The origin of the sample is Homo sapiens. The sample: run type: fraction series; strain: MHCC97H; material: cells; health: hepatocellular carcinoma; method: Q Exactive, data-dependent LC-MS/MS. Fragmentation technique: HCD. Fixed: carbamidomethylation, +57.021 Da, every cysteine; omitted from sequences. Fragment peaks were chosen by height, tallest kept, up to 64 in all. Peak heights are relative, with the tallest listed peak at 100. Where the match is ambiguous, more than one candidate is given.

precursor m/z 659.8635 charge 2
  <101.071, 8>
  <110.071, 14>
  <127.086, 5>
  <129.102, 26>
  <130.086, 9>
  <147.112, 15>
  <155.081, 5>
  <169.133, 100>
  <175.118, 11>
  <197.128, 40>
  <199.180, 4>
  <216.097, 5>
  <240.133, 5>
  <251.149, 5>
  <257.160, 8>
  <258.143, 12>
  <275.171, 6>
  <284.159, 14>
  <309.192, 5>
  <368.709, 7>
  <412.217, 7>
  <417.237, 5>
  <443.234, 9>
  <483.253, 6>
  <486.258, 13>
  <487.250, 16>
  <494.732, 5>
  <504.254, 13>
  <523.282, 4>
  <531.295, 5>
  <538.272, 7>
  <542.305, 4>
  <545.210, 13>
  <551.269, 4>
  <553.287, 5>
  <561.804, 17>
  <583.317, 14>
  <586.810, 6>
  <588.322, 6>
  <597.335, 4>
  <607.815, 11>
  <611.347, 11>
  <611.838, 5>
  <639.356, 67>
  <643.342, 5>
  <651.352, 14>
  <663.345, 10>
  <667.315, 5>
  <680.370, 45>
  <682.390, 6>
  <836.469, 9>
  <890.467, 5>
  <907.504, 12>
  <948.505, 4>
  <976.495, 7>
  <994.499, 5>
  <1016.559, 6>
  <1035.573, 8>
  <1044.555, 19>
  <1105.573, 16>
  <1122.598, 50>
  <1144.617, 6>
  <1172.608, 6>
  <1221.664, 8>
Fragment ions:
imm(Q): 101.071
y1-H2O: 129.102
y1-NH3: 130.086
y1: 147.112
a2: 169.133
b2: 197.128
internal SQ: 216.097
y2-H2O: 257.160
y2-NH3: 258.143
y2: 275.171
b3: 284.159
b7++: 368.709
b4: 412.217
b8++: 417.237
internal SQAR: 443.234
b5: 483.253
y4: 486.258
y10-NH3++: 553.287
y10++: 561.804
y5: 583.317
b11++: 586.810
b6: 639.356
prec-NH3++: 651.352
y6-NH3: 663.345
y6: 680.370
y7: 836.469
y8: 907.504
a10: 1016.559
y9: 1035.573
b10: 1044.555
y10-NH3: 1105.573
y10: 1122.598
a11: 1144.617
b11: 1172.608
y11: 1221.664
Potential peptides:
  PVSQARPPPNQK | 99%
Modified residues: none | Chemical formula: C57H95N19O17 | Monoisotopic mass: 1317.7153 Da | Mass error: -2.2 ppm | Share of listed intensity explained: 75% | Bonds covered: 10 of 11 | From protein: Parafibromin (CDC73, Q6P1J9) | Residues: 343-354 | Observed mass: 1317.712 Da | Order not fixed by the main ion series: P9-N10